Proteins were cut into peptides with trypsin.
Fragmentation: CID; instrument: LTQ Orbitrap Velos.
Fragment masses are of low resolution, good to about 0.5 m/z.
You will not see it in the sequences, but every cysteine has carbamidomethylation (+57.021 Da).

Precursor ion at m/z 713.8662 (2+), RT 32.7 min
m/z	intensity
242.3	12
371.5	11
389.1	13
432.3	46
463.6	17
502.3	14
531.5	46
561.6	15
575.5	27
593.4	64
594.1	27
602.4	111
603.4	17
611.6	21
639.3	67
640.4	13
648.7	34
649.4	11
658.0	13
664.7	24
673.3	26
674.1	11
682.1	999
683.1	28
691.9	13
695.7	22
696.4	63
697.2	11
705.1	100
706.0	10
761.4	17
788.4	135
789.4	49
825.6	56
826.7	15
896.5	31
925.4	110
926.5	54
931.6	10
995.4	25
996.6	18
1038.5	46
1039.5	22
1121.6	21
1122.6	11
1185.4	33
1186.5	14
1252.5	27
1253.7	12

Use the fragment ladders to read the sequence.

In neutral form, the 2+ precursor at m/z 713.8662 has a mass of 1425.718 Da.

The y ladder begins at 19.018 (water plus a proton) and is read from the C-terminus:
y? 432.3: +413.3 = unidentified residues
y? 531.5: +99.2 = V
y? 602.4: +70.9 = A
y? 788.4: +186.0 = W
y? 925.4: +137.0 = H
y? 1038.5: +113.1 = L/I
y? 1185.4: +146.9 = perhaps F, or M(+15.99)
End of the y ladder to MH+: 241.3 = a gap that may be K/Q + L/I (this step gives no order)

b ladder, read from the N-terminal end, beginning with a proton (1.007):
b? 639.3: +638.3 = unidentified residues
b? 825.6: +186.3 = W
b? 896.5: +70.9 = A
b? 995.4: +98.9 = V
b? 1252.5: +257.1 = a gap that may be A + W, or C(+57.02) + P, or E + K/Q, or R + T (this step gives no order)
Taking water and the last b ion from MH+ leaves 156.2 = R

Putting the steps together: <gap 241.3><gap 146.9>LHWAV<gap 257.1>R. This is not a full sequence. L stands for leucine or isoleucine, which have the same mass.

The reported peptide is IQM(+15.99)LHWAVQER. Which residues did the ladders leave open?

IQ accounts for the 241.3 gap (calc. 241.143).
M(+15.99) accounts for the 146.9 gap (calc. 147.035).
QE accounts for the 257.1 gap (calc. 257.101).
Whole peptide: calculated 1425.719 Da, measured 1425.718.

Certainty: confident, 99%
Fragment annotation: y3 at 432.3, y4 at 531.5, y5 at 602.4, y6 at 788.4, y7 at 925.4, y8 at 1038.5, y9 at 1185.4, y9++ at 593.4, b5 at 639.3, b6 at 825.6, b7 at 896.5, b8 at 995.4, b10 at 1252.5, prec-H2O++ at 705.1, y5 13C at 603.4, b5 13C at 640.4, y6 13C at 789.4, b6 13C at 826.7, y7 13C at 926.5, b8 13C at 996.6, y8 13C at 1039.5, y9 13C at 1186.5, b10 13C at 1253.7